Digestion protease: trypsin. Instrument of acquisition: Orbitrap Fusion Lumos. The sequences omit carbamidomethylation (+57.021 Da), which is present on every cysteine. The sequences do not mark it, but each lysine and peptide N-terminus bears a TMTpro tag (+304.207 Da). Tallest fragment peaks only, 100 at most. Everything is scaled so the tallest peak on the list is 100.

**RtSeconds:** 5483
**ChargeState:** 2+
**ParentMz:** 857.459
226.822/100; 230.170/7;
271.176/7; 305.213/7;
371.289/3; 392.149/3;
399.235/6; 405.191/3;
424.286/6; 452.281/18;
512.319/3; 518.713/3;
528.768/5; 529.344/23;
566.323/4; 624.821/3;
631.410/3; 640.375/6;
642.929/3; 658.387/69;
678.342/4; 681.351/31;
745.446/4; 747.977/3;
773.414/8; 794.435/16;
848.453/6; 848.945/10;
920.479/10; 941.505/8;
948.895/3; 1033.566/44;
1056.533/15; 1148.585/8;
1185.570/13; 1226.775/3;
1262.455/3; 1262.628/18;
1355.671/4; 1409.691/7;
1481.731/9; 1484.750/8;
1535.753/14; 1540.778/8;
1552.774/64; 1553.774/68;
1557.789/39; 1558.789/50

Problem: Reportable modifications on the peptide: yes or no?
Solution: No, none to report.

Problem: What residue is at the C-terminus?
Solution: Arginine, i.e. R.

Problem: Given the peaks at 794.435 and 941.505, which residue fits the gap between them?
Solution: With a residue mass of 147.068, phenylalanine (F) matches the gap of 147.070.

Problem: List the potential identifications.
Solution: {"FNDIFDELGALR": "99%"}

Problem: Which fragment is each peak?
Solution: 529.344 [y5] | 658.387 [y6] | 773.414 [y7] | 920.479 [y8] | 1033.566 [y9] | 1148.585 [y10] | 1262.628 [y11] | 452.281 [b1] | 566.323 [b2] | 681.351 [b3] | 794.435 [b4] | 941.505 [b5] | 1056.533 [b6] | 1185.570 [b7] | 1355.671 [b9] | 271.176 [y2-NH3] | 399.235 [y4-NH3] | 512.319 [y5-NH3] | 640.375 [y6-H2O] | 1409.691 [b10-NH3] | 424.286 [a1] | 848.453 [parent-H2O^2+] | 848.945 [parent-NH3^2+] | 305.213 [cleaved tag]

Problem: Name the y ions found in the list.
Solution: y5, y6, y7, y8, y9, y10 and y11.

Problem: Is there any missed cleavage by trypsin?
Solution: There are none.

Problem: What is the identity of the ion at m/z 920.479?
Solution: The ion y8 gives the peak at m/z 920.479; it corresponds to the last 8 residues (FDELGALR), charge 1+.